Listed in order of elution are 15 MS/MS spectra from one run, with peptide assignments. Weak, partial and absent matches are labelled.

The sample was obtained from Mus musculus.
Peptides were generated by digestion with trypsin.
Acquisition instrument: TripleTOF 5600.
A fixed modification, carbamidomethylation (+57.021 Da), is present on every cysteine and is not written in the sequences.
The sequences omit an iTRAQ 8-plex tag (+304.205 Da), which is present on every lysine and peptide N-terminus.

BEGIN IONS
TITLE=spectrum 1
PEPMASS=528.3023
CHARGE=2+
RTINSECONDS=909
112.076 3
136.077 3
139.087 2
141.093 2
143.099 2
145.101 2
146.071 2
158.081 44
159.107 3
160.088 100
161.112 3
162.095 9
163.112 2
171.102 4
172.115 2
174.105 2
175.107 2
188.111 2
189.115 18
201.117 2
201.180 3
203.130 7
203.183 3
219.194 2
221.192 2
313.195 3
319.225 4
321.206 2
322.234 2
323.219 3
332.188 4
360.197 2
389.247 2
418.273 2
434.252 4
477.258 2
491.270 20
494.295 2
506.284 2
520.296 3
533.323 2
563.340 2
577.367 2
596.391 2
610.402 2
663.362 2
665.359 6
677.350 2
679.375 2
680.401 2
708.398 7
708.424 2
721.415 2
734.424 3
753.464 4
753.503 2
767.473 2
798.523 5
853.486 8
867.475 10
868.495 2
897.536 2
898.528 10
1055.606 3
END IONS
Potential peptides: unidentified

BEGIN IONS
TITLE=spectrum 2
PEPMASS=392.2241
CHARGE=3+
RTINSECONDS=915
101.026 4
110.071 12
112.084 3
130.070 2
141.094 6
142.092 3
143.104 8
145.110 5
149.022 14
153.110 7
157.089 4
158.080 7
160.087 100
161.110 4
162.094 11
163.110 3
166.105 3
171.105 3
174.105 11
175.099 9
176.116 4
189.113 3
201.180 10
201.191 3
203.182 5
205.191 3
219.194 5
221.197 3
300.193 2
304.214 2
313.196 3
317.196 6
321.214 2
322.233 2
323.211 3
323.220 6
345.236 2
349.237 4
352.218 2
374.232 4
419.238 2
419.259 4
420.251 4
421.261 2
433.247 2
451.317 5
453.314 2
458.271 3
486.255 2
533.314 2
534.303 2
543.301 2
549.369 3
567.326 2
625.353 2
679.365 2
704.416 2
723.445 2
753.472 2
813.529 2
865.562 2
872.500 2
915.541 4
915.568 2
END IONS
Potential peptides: unassigned

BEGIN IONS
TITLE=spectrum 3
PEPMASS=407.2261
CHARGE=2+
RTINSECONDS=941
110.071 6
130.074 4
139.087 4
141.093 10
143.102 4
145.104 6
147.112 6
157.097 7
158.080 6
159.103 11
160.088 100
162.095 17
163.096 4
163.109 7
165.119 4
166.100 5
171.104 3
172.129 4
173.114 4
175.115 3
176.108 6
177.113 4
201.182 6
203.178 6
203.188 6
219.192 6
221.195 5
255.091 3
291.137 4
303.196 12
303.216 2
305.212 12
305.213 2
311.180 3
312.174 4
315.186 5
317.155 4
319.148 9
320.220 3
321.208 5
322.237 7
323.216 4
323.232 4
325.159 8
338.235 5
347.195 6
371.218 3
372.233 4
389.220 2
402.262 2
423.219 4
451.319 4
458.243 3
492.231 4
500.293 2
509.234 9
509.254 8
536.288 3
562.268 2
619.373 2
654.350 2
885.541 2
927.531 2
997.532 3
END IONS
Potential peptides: not identified

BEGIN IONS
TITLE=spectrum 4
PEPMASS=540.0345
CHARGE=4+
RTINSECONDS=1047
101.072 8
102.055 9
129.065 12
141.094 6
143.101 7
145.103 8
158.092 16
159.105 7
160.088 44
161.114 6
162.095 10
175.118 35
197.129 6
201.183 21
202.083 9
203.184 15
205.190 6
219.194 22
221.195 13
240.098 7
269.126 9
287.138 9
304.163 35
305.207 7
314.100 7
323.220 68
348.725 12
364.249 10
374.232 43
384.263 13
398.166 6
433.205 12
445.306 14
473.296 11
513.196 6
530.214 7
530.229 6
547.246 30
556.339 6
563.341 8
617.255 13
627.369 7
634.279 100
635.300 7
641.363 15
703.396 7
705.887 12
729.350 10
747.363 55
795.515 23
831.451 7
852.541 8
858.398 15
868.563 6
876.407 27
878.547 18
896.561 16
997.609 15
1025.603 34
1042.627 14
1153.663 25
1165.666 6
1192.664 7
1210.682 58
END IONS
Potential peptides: unassigned

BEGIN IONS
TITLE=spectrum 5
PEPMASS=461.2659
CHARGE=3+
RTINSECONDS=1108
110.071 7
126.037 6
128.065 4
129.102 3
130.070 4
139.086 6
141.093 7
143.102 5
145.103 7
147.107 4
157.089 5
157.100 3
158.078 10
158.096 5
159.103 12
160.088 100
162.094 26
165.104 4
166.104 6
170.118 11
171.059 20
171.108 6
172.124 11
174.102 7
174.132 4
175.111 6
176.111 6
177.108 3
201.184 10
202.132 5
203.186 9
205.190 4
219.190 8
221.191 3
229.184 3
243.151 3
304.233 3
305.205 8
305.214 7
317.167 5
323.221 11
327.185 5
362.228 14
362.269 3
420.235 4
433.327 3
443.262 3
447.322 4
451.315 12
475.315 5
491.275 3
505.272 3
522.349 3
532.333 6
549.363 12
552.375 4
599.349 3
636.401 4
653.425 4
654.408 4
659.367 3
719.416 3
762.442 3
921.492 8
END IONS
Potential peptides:
- GAEPSGGAK (prob. 70%)
- another sequence or form (prob. 30%)
Assigned peaks:
- y1, 451.315
- y2, 522.349
- y4, 636.401
- b1, 362.228
- b4, 659.367

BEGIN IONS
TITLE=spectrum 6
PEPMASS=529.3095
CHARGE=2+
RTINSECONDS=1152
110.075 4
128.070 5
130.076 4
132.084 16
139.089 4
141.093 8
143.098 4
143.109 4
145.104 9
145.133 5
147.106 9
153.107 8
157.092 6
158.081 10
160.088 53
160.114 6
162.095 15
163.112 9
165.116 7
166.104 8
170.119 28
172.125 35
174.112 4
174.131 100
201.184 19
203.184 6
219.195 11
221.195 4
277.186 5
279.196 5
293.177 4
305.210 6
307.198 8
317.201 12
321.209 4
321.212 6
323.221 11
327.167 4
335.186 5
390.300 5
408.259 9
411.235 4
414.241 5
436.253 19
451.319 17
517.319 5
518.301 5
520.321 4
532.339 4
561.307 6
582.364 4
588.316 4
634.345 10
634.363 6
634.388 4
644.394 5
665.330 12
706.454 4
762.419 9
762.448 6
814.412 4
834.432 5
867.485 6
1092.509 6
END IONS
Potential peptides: unassigned

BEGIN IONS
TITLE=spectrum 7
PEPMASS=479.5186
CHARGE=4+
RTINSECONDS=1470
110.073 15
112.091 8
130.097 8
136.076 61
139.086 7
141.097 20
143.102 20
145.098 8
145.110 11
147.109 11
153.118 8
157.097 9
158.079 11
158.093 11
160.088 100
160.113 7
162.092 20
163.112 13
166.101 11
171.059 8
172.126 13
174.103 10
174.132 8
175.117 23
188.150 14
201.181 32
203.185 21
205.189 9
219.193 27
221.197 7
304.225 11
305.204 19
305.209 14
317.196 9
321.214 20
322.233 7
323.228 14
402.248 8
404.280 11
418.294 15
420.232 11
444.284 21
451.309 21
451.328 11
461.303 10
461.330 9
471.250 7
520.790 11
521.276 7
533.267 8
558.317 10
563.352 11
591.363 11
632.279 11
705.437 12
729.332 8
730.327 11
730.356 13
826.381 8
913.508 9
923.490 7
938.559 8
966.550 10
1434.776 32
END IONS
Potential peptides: no reliable match

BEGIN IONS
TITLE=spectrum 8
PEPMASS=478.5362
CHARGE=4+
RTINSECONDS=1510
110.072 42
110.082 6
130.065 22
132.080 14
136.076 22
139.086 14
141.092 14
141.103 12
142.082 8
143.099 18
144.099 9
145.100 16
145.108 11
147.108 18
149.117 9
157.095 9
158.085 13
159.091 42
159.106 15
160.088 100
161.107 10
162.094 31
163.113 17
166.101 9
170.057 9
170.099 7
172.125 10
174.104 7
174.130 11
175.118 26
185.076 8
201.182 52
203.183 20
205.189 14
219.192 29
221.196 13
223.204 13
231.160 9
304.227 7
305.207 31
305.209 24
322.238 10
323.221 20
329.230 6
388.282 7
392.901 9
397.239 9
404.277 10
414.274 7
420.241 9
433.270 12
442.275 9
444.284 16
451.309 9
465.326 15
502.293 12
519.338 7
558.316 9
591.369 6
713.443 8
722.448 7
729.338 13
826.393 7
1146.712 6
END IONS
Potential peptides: no reliable match

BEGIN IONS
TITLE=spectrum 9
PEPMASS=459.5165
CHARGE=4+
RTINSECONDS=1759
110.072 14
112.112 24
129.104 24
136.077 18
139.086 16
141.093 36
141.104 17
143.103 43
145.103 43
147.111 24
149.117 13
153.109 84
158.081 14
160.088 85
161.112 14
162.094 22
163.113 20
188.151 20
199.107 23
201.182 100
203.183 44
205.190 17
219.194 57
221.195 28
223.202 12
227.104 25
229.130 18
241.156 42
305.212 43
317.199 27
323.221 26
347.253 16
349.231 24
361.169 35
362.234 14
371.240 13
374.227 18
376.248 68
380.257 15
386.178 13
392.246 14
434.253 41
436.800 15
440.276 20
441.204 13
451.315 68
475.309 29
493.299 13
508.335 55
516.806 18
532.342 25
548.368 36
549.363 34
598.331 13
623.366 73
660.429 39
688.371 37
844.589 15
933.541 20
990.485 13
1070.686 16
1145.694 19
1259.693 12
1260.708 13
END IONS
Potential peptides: no confident match

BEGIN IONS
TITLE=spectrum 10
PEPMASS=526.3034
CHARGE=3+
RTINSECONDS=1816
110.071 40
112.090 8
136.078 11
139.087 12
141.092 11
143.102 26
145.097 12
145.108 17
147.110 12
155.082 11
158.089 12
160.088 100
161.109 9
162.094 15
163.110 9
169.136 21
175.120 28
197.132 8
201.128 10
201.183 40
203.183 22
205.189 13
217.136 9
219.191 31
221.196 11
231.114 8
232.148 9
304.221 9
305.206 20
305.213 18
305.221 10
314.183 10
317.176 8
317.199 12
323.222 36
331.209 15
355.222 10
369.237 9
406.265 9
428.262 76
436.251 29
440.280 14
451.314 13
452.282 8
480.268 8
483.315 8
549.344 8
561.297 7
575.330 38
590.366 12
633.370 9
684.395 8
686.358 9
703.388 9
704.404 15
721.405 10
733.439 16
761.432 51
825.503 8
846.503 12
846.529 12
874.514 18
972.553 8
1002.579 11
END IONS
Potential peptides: no peptide assigned

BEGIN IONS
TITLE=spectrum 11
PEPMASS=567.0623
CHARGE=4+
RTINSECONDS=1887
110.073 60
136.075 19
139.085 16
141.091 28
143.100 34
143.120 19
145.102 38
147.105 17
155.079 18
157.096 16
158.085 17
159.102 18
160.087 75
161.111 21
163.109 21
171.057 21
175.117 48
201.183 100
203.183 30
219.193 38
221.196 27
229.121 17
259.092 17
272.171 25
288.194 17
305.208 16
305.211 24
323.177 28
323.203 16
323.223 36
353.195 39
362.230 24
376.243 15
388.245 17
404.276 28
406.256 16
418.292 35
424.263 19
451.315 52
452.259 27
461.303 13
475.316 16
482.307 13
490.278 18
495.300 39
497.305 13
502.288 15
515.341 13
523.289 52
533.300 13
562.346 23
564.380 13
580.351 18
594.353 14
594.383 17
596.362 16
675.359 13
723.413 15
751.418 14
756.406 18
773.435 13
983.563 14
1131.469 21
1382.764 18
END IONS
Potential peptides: unknown

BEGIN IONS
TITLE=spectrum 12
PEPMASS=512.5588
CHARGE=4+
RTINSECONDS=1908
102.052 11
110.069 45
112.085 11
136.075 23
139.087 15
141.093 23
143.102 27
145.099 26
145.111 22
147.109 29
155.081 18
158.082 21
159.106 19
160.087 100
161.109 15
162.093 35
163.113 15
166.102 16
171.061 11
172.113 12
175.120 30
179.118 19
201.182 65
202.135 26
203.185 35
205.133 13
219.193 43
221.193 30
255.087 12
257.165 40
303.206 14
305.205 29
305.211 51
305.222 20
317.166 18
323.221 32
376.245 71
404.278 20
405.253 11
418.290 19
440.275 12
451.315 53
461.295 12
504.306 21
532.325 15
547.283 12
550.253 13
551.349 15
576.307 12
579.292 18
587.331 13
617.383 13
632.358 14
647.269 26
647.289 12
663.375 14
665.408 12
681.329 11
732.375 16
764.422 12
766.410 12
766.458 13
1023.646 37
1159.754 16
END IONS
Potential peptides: unknown

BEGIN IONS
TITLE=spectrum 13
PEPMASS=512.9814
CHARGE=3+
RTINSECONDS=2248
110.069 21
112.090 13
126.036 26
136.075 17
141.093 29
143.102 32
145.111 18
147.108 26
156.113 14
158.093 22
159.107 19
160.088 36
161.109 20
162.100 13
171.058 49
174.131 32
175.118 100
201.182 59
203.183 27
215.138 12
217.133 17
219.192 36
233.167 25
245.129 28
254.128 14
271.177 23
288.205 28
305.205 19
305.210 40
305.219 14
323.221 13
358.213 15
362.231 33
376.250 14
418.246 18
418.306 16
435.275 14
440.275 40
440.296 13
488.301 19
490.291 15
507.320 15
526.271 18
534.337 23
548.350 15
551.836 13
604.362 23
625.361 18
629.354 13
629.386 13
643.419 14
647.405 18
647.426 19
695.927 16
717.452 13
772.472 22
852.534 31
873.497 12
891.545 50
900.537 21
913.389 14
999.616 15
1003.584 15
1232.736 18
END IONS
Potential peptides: unidentified

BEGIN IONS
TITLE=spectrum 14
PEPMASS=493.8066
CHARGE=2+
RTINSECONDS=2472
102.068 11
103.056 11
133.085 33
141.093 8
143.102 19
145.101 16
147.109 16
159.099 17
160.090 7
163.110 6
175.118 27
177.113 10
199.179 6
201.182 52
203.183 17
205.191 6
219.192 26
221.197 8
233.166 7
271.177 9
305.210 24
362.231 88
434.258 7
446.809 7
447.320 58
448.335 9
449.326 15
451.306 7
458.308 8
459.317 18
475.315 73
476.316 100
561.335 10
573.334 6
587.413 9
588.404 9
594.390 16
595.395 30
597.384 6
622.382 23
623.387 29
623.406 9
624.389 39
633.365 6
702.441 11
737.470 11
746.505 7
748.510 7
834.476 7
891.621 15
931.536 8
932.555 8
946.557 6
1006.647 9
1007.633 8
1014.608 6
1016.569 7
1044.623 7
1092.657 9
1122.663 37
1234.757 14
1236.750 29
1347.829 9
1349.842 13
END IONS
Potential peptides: unknown

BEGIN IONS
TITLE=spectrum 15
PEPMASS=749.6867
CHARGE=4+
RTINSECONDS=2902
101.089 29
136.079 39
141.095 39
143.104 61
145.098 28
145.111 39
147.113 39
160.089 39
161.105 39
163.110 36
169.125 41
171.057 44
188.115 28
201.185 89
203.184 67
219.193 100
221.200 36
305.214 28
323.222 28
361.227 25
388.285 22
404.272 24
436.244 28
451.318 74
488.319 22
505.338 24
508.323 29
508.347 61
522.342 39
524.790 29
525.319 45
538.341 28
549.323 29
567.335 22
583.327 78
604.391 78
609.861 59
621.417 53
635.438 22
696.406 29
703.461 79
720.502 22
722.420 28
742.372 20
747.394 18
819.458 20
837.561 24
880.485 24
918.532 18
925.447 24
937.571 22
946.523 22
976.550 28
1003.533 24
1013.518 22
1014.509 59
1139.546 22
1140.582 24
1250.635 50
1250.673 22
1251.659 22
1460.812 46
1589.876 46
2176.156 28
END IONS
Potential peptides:
- VTVVFSTVFKDDDDVVIGK (prob. 90%)
Theoretical neutral mass: 2994.7046 Da; Backbone bonds with an ion: 9 of 18; Source protein: Actin-related protein 2/3 complex subunit 2 (Arpc2, Q9CVB6); Location: 161-179; Residues the ladder does not order: V1-T2, F5-S6, T7-D12, D13-V15
Assigned peaks:
- y1, 451.318
- y2, 508.347
- y3, 621.417
- y4, 720.502
- y7 2+, 525.319
- b2, 505.338
- b3, 604.391
- b4, 703.461
- b6, 937.571
- intact tag, 305.214